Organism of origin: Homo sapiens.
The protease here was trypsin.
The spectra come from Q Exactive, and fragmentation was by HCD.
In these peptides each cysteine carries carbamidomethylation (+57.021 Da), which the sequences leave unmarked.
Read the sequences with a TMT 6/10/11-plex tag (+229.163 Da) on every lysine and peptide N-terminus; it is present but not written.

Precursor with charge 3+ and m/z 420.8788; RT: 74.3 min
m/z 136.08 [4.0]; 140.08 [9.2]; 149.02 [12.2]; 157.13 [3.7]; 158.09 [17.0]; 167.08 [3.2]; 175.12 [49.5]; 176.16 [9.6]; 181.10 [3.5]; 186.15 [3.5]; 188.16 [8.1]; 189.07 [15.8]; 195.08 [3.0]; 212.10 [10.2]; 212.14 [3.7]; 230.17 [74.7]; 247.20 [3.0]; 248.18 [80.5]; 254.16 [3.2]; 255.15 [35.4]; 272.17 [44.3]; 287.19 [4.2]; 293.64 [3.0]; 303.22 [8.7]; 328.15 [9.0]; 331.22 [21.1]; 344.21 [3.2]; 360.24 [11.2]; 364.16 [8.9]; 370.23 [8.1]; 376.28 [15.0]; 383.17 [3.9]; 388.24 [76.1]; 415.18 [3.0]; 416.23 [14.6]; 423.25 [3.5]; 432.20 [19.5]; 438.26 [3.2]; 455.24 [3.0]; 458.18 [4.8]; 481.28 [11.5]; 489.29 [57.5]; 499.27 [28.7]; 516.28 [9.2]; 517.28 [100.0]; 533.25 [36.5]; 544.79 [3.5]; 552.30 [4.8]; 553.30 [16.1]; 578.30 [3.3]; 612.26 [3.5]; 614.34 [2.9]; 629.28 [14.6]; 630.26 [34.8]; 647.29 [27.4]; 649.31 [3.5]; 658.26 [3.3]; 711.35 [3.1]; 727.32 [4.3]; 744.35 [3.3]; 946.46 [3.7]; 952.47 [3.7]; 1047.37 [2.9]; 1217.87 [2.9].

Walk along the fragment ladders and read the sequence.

The precursor at m/z 420.8788, charge 3+, has a neutral mass of 1259.615 Da.

The y series goes from the C-terminus, and its starting value is water plus a proton (19.018):
y1 175.12: +156.10 = R
y2 272.17: +97.05 = P
y3 432.20: +160.03 = C(+57.02)
y4 533.25: +101.05 = T
y5 647.29: +114.04 = N
y6 744.35: +97.06 = P
Difference between MH+ and the last y ion: 516.27 = a gap consistent with T + W, after taking off the terminal +229.16

In the b series, reading runs from the N-terminus and begins at a proton (1.007):
b1 331.22: +330.21 = T with the terminal +229.16
b2 388.24: +57.02 = G
b3 517.28: +129.04 = E
b4 614.34: +97.06 = P

We match the spectrum to TGEPNTCPR, calculated mass 1259.613 Da.

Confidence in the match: 99%
Fragment assignments:
517.28,b3
388.24,b2
230.17,whole tag
489.29,a3
175.12,y1
272.17,y2
533.25,y4
255.15,y2-NH3
630.26,y5-NH3
499.27,b3-H2O
647.29,y5
331.22,b1
432.20,y3
158.09,y1-NH3
629.28,y5-H2O
360.24,a2
212.10,PN internal
364.16,y6-NH3++
303.22,a1
370.23,b2-H2O
727.32,y6-NH3
744.35,y6
254.16,y2-H2O
711.35,b5-NH3
415.18,y3-NH3
614.34,b4